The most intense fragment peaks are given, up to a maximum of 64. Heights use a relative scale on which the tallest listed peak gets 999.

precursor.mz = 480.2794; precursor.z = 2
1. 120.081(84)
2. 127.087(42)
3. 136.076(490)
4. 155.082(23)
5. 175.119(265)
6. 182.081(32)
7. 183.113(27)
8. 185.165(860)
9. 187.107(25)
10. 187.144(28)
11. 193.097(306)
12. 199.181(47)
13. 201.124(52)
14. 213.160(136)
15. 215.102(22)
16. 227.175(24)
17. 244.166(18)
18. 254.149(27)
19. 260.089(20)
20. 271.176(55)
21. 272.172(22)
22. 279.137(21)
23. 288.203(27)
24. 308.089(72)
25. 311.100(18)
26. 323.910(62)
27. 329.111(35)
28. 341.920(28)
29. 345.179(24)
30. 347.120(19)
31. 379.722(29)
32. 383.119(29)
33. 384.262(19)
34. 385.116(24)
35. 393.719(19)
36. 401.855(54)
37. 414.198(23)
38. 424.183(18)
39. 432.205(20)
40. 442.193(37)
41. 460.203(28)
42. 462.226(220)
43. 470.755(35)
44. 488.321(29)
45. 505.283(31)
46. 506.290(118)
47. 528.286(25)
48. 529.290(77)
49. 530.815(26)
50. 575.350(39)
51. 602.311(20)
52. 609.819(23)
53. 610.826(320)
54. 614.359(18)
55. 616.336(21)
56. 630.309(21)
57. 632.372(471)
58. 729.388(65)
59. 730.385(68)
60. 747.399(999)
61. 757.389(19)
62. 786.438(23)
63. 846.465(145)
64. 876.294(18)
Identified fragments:
| m/z | ion |
|---|---|
| 175.12 | y1 |
| 183.11 | int SL-18 |
| 185.17 | a2 |
| 187.11 | int VD-28 |
| 199.18 | int LI-28 |
| 201.12 | int SL |
| 213.16 | b2 |
| 215.10 | int VD |
| 227.18 | int LI |
| 260.09 | int DGS |
| 271.18 | y2-17 |
| 288.20 | y2 |
| 345.18 | int GSSL |
| 347.12 | int DGSS |
| 384.26 | y3-17 |
| 488.32 | y4 |
| 575.35 | y5 |
| 614.36 | y6-18 |
| 632.37 | y6 |
| 729.39 | y7-18 |
| 747.40 | y7 |
| 846.47 | y8 |
Interpretation: LVDGSSLIR - 99%
Modifications: none
Theoretical neutral mass: 958.5447 Da
Error: -0.5 ppm
Explained intensity: 56%
From protein: Acetyl-CoA carboxylase (PTSG_03035, F2U425)
Neutral mass: 958.544 Da
Order not shown by the fragments: S6-L7

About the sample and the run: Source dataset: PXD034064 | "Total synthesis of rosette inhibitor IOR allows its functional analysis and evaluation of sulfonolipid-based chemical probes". The study examines the function and protein binding partners of the bacterial sulfonolipid IOR-1A, an inhibitor of rosette formation in the choanoflagellate Salpingoeca rosetta. Synthetic photoaffinity IOR probes were applied to live cells or lysates of S. rosetta and of the bacteria Algoriphagus machipongonensis and Echinicola pacifica. After UV crosslinking, probe-bound proteins were enriched and identified by chemical proteomics. Protein cleavage by trypsin.